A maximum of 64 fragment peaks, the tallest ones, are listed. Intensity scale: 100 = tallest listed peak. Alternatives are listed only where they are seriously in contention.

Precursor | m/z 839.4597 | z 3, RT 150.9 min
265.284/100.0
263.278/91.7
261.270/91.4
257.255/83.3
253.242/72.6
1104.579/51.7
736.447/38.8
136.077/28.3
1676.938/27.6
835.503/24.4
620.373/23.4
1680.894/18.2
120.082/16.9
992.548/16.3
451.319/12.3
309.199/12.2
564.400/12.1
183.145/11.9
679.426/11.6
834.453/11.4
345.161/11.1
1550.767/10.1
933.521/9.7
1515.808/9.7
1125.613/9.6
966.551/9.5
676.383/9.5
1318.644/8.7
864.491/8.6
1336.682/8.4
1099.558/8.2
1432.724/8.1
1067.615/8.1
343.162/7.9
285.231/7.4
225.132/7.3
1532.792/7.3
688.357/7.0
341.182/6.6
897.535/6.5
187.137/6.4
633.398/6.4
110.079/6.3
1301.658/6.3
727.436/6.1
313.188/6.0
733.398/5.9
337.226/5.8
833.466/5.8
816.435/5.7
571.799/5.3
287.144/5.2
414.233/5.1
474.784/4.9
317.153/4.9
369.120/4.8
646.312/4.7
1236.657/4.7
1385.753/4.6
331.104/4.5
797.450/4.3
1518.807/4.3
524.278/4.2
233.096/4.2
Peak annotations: [(451.319, "y1+"), (564.400, "y2+"), (679.426, "y3+"), (736.447, "y4+"), (966.551, "y6+"), (1067.615, "y7+"), (676.383, "b3+"), (733.398, "b4+"), (834.453, "b5+"), (933.521, "b6+"), (1104.579, "b8+"), (1336.682, "b10+"), (474.784, "y6-H2O++"), (816.435, "b5-H2O+"), (1318.644, "b10-H2O+"), (1432.724, "b11-NH3+"), (1532.792, "b12-H2O+"), (833.466, "parent-H2O+++")]
First choice: (tmtpro)-EELGTVNGMTITMVGDLK(tmtpro) (prob. 99%)
Modified residues: a TMTpro tag on the N-terminus and a TMTpro tag on K18
Chemical formula: C96[13C]14H188N22[15N]4O35S2
Monoisotopic mass: 2515.3523 Da
Precursor error: +2.0 ppm
Intensity explained: 22%
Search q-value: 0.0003
Neutral mass: 2515.357 Da
Residues the ladder does not order: E1-L3, N7-G8, M9-T10, M13-V14

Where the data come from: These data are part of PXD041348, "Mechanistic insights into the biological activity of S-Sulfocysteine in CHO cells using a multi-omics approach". Taxon: Cricetulus griseus. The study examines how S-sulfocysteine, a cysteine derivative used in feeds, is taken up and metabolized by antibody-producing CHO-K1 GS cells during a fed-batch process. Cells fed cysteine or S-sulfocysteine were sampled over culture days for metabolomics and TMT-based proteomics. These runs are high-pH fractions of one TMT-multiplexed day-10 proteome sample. The digestion used trypsin. What were the spectra measured on? timsTOF Pro.